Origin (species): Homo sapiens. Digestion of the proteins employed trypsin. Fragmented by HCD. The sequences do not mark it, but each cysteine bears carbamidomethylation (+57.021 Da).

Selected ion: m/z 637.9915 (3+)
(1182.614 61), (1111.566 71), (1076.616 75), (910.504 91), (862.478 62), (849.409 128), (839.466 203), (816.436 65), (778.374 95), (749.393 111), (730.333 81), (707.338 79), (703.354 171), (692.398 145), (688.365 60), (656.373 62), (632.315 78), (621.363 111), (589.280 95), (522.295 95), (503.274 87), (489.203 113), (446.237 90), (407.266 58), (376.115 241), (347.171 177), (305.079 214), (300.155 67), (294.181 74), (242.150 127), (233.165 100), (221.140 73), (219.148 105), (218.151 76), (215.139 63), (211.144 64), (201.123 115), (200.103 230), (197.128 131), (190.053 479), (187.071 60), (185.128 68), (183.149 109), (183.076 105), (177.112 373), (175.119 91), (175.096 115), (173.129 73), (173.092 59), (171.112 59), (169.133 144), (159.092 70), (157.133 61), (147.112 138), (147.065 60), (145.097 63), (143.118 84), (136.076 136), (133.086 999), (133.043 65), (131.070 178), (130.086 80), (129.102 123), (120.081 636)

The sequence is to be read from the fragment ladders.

Precursor m/z 637.9915 at 3+ works out to 1910.953 Da neutral mass.

y series, read from the C-terminus, starting from water plus a proton (19.018):
y1 147.112: +128.094 = K
y2 294.181: +147.069 = F
y3 407.266: +113.085 = L/I
y4 522.295: +115.029 = D
y5 621.363: +99.068 = V
y6 692.398: +71.035 = A
y7 839.466: +147.068 = F
y8 910.504: +71.038 = A
y10 1111.566: +201.062 = possibly N + S
y11 1182.614: +71.048 = A
Beyond the last y ion, up to the whole peptide (MH+): 729.35 = a stretch of undetermined residues

b ladder as read from the N-terminus, with a proton (1.007) as the base:
b1 190.053: +189.046 = M(+15.99) with the terminal +42.01
b2 305.079: +115.026 = D
b3 376.115: +71.036 = A
b4 489.203: +113.088 = L/I
b6 730.333: +241.130 = possibly L/I + Q

That gives (ac)-M(ox)DAL[241.130 Da]A[201.062 Da]AFAVDLFK; these steps do not settle the rest. Mass does not tell L from I, so L stands for either.

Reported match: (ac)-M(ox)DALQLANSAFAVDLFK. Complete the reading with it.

241.130 = QL (calculated 241.143)
201.062 = NS (calculated 201.075)
Peptide mass: 1910.945 Da (calculated).

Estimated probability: 99%
Peak annotations:
m/z 120.08: Imm-F
m/z 129.10: y_1-H2O+
m/z 130.09: y_1-NH3+
m/z 147.11: y_1+
m/z 190.05: b_1+
m/z 294.18: y_2+
m/z 300.16: DAL internal
m/z 305.08: b_2+
m/z 376.12: b_3+
m/z 407.27: y_3+
m/z 489.20: b_4+
m/z 522.30: y_4+
m/z 621.36: y_5+
m/z 632.32: prec-NH3+++
m/z 692.40: y_6+
m/z 730.33: b_6+
m/z 839.47: y_7+
m/z 910.50: y_8+
m/z 1111.57: y_10+
m/z 1182.61: y_11+